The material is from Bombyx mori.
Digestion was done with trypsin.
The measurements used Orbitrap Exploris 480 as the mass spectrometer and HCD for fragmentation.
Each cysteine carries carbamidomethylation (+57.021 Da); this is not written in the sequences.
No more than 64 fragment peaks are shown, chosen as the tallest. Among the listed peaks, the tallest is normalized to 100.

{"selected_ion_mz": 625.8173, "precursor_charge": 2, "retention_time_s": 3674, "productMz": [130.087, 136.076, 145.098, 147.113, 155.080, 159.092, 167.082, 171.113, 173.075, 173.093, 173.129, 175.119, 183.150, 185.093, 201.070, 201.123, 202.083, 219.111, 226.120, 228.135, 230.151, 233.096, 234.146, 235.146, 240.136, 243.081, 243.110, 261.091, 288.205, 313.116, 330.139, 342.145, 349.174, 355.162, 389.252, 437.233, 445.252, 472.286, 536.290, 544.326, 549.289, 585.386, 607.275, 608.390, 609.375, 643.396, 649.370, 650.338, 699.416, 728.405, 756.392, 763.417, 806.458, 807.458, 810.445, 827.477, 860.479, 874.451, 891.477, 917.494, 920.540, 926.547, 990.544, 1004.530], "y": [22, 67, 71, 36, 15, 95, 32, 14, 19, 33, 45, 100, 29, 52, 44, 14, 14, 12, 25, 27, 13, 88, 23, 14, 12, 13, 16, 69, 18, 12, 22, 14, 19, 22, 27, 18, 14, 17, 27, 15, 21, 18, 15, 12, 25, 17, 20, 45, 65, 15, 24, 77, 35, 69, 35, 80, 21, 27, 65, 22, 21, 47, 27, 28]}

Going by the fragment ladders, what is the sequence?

The precursor is at m/z 625.8173, its charge is 2+, and its neutral mass is 1249.620 Da.

y ladder, starting at 19.018 for water plus a proton, read from the C-terminus:
y1 175.119: +156.101 = R
y2 288.205: +113.086 = L/I
y3 389.252: +101.047 = T
y4 536.290: +147.038 = M(+15.99)
y5 649.370: +113.080 = L/I
y6 763.417: +114.047 = N
y7 891.477: +128.060 = Q
y8 990.544: +99.067 = V
Remainder from the last y ion to MH+: 260.08 = perhaps E + M (order unknown)

The steps fix <gap 260.08>VQNLM(+15.99)TLR, where a mass stands for residues that they leave open. Mass does not tell L from I, so L stands for either.

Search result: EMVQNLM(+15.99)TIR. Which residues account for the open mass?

- EM: calculated 260.083, observed 260.08
Calculated mass 1249.616 Da; observed 1249.620 Da.

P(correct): 0.99
Fragment assignments: 175.12 = y1+ | 233.10 = a2+ | 243.08 = b2-H2O+ | 261.09 = b2+ | 288.21 = y2+ | 389.25 = y3+ | 437.23 = y7-H2O++ | 472.29 = y4-CH4SO+ | 536.29 = y4+ | 649.37 = y5+ | 699.42 = y6-CH4SO+ | 763.42 = y6+ | 827.48 = y7-CH4SO+ | 874.45 = y7-NH3+ | 891.48 = y7+ | 926.55 = y8-CH4SO+ | 990.54 = y8+
Probably mixed in: TATKPQEISGPITSLSDK/3 at m/z 625.00, with 147.11 = y1+ | 173.09 = b2+ | 349.17 = y3+ | 549.29 = y5+ | 650.34 = y6+ | 756.39 = b7+ | 860.48 = y8+ | 917.49 = y9+ | 1004.53 = y10+